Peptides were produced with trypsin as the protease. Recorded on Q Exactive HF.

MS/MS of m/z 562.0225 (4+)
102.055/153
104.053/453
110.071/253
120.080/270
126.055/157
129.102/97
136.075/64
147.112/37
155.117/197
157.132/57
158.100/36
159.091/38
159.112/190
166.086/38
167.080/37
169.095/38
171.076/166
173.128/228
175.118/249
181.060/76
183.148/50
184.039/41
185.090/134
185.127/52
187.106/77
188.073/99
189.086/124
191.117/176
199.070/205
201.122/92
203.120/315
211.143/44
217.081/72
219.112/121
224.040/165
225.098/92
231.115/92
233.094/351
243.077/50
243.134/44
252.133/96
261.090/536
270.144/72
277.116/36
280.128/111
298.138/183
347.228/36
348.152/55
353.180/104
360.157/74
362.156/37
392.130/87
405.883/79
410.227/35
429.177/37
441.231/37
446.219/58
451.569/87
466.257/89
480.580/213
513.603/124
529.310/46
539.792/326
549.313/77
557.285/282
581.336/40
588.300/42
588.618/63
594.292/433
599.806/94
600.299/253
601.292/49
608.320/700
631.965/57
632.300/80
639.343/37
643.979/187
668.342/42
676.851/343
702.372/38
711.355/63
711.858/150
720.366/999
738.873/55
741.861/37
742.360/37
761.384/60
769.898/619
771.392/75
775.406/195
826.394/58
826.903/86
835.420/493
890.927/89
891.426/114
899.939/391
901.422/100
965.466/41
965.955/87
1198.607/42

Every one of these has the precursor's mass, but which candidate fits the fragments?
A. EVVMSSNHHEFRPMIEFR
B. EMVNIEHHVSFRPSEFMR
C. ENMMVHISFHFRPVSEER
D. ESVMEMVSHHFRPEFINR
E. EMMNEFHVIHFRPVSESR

D, i.e. ESVMEMVSHHFRPEFINR.

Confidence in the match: very strong, 99%
Fragment annotation:
175.12,y1
549.31,y4
775.41,y6
466.26,y7++
539.79,y8++
608.32,y9++
405.88,y9+++
676.85,y10++
451.57,y10+++
720.37,y11++
480.58,y11+++
769.90,y12++
513.60,y12+++
835.42,y13++
557.29,y13+++
899.94,y14++
600.30,y14+++
965.47,y15++
643.98,y15+++
217.08,b2
1198.61,y9-NH3
599.81,y9-NH3++
668.34,y10-NH3++
711.36,y11-H2O++
711.86,y11-NH3++
761.38,y12-NH3++
826.90,y13-NH3++
891.43,y14-NH3++
199.07,b2-H2O
298.14,b3-H2O
429.18,b4-H2O
102.06,a1
189.09,a2
159.11,internal SV-CO
169.10,internal SV-H2O
187.11,internal SV
203.12,internal VM-CO
225.10,internal SH
231.12,internal VM
233.09,internal ME-CO
243.08,internal ME-H2O
261.09,internal ME
277.12,internal EF
360.16,internal VME
362.16,internal SHH
392.13,internal MEM
441.23,internal HFR
601.29,internal PEFIN
104.05,immonium M
110.07,immonium H
120.08,immonium F